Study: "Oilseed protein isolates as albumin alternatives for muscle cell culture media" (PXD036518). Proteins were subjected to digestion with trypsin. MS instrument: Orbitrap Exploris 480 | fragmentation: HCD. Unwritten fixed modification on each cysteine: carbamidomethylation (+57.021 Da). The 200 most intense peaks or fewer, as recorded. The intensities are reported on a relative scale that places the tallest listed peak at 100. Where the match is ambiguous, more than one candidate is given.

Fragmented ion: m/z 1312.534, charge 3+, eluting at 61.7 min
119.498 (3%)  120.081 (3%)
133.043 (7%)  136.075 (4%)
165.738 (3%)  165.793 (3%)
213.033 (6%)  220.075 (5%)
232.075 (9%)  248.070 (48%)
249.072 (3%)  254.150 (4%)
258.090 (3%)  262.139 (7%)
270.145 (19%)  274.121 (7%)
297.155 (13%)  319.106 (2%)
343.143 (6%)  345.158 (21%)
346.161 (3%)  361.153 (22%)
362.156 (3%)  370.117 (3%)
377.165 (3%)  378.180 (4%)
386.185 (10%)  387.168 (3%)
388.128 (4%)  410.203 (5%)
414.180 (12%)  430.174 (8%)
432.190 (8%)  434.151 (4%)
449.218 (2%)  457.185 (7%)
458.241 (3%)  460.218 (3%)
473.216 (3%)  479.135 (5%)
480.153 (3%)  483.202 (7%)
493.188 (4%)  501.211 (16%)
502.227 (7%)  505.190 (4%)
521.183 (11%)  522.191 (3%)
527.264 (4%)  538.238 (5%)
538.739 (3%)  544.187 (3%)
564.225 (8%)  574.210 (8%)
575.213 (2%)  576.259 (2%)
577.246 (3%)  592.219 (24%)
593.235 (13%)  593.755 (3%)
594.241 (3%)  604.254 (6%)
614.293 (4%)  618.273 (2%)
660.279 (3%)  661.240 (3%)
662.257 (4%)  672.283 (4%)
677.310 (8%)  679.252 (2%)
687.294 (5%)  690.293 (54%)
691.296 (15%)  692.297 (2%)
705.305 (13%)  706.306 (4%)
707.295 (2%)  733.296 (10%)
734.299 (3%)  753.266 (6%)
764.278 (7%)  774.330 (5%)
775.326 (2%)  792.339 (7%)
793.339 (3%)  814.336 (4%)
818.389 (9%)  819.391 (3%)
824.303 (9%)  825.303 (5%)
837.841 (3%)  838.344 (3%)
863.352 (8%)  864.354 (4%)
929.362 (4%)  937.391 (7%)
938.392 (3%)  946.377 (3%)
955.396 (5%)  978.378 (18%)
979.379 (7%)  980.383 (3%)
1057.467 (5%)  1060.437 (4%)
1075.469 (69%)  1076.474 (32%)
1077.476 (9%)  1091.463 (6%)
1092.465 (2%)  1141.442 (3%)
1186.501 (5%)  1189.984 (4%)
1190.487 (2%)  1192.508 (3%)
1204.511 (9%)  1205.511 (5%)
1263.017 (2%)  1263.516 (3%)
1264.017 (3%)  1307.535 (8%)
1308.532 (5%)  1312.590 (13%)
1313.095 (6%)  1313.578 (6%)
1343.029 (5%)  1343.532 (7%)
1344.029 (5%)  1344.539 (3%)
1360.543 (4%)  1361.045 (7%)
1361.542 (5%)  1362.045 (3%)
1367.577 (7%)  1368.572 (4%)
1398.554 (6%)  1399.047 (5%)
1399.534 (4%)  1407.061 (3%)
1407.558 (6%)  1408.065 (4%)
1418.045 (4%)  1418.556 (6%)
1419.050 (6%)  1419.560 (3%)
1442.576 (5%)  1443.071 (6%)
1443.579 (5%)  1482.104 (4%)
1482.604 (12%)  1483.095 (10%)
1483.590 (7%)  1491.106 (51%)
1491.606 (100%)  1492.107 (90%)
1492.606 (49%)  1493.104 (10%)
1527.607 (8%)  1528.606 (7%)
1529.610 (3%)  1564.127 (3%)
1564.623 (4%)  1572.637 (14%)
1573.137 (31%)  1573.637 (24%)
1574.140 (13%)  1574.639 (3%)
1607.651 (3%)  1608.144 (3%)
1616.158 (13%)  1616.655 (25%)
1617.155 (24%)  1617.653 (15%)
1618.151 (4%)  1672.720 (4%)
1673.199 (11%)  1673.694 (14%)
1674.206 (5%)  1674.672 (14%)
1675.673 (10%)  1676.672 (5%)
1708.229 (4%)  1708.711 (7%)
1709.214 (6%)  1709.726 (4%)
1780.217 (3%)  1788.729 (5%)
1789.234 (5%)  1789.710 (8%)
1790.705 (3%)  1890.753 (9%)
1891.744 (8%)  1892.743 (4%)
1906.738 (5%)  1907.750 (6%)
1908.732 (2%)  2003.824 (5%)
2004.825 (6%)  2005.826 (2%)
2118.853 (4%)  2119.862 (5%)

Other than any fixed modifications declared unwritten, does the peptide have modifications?
No, none.

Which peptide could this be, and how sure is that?
SCICALSYPAQCFCVDITDFCYEPCKPSEDDK, very high

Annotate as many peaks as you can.
120.081 immonium F, 133.043 immonium C(cam), 136.075 immonium Y, 220.075 a2, 232.075 int CA, 248.070 b2, 249.072 b2+i, 258.090 int PC, 262.139 y2, 274.121 int CI, 297.155 int PAQ, 343.143 b3-H2O, 345.158 int ICA, 346.161 int ICA+i, 361.153 b3, 362.156 b3+i, 377.165 y3, 386.185 int PCK, 432.190 int CALS, 434.151 int CIC, 457.185 int PAQC, 458.241 int ICAL, 460.218 int YPAQ, 473.216 int CKPS, 493.188 a4, 505.190 int CICA, 521.183 b4, 522.191 b4+i, 538.238 y9^2, 538.739 y9^2+i, 544.187 int PSEDD, 564.225 a5, 574.210 b5-H2O, 575.213 b5-H2O+i, 592.219 b5, 593.235 y5, 593.755 y10-H2O^2, 594.241 y5+i, 604.254 int PAQCF, 672.283 y6-H2O, 677.310 a6, 687.294 b6-H2O, 690.293 y6, 691.296 y6+i, 692.297 y6+2i, 705.305 b6, 706.306 b6+i, 774.330 b7-H2O, 775.326 b7-H2O+i, 792.339 b7, 793.339 b7+i, 818.389 y7, 819.391 y7+i, 837.841 y13^2, 838.344 y13^2+i, 937.391 b8-H2O, 938.392 b8-H2O+i, 955.396 b8, 1057.467 y9-H2O, 1075.469 y9, 1076.474 y9+i, 1077.476 y9+2i, 1186.501 y10-H2O, 1204.511 y10, 1205.511 y10+i, 1263.017 y20^2, 1263.516 y20^2+i, 1264.017 y20^2+2i, 1343.029 y21^2, 1343.532 y21^2+i, 1344.029 y21^2+2i, 1344.539 y21^2+3i, 1367.577 y11, 1368.572 y11+i, 1398.554 y22-NH3^2, 1399.047 y22-NH3^2+i, 1407.061 y22^2, 1407.558 y22^2+i, 1408.065 y22^2+2i, 1442.576 y23^2, 1443.071 y23^2+i, 1443.579 y23^2+2i, 1482.104 y24-H2O^2, 1482.604 y24-NH3^2, 1483.095 y24-NH3^2+i, 1483.590 y24-NH3^2+2i, 1491.106 y24^2, 1491.606 y24^2+i, 1492.107 y24^2+2i, 1492.606 y24^2+3i, 1527.607 y12, 1528.606 y12+i, 1529.610 y12+2i, 1564.127 y25-NH3^2, 1564.623 y25-NH3^2+i, 1572.637 y25^2, 1573.137 y25^2+i, 1573.637 y25^2+2i, 1574.140 y25^2+3i, 1607.651 y26-NH3^2, 1608.144 y26-NH3^2+i, 1616.158 y26^2, 1616.655 y26^2+i, 1617.155 y26^2+2i, 1617.653 y26^2+3i, 1674.672 y13, 1675.673 y13+i, 1676.672 y13+2i, 1708.229 y28^2, 1780.217 b29^2, 1789.710 y14, 1790.705 y14+i, 1890.753 y15, 1891.744 y15+i, 1892.743 y15+2i, 2003.824 y16, 2004.825 y16+i, 2005.826 y16+2i, 2118.853 y17, 2119.862 y17+i